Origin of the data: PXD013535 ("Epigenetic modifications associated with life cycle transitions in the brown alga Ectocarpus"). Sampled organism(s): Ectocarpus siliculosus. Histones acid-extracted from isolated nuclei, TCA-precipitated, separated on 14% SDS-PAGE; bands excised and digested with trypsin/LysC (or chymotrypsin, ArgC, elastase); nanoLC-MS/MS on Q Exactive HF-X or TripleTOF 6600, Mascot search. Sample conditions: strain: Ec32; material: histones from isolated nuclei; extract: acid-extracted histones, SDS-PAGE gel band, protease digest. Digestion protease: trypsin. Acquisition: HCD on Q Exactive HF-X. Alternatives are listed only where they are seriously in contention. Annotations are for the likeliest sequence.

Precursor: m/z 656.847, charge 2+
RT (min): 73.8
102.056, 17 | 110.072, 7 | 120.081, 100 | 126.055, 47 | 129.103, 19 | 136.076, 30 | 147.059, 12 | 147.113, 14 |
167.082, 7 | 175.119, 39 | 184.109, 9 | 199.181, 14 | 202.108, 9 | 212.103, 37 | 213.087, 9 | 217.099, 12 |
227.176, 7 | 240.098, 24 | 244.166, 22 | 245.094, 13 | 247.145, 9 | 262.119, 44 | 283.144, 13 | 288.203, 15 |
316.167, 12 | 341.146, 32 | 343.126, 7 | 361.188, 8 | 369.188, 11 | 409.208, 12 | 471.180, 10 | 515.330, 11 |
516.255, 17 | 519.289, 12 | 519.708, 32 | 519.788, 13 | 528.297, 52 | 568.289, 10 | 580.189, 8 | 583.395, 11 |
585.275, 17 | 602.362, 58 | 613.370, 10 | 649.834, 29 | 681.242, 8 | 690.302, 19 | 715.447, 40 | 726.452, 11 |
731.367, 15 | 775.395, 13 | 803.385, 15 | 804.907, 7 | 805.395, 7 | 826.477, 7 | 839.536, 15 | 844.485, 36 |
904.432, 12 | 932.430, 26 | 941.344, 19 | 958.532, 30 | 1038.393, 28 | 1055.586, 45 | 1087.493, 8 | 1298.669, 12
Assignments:
175.119: y(1) +R
288.203: y(2) +I
515.330: y(4) +NI
602.362: y(5) +S
715.447: y(6) +I
844.485: y(7) +E
958.532: y(8) +N
1055.586: y(9) +P
528.297: y(9) 2+
826.477: y(7)-H2O
519.289: y(9)-H2O 2+
519.788: y(9)-NH3 2+
240.098: b(2)-H2O
341.146: internal-PNE
102.056: immonium E
Leading candidate: [Acetyl]-TNPNEISNIIR (0.99)
Modified residues: acetylation on the N-terminus | Intensity explained: 34% | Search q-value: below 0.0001 | Protein: ATP synthase subunit alpha, chloroplastic (atpA, D1J797) | Position in protein: 2-12 | Measured neutral mass: 1311.679 Da | Residues the ladder does not order: T1-N2, N8-I9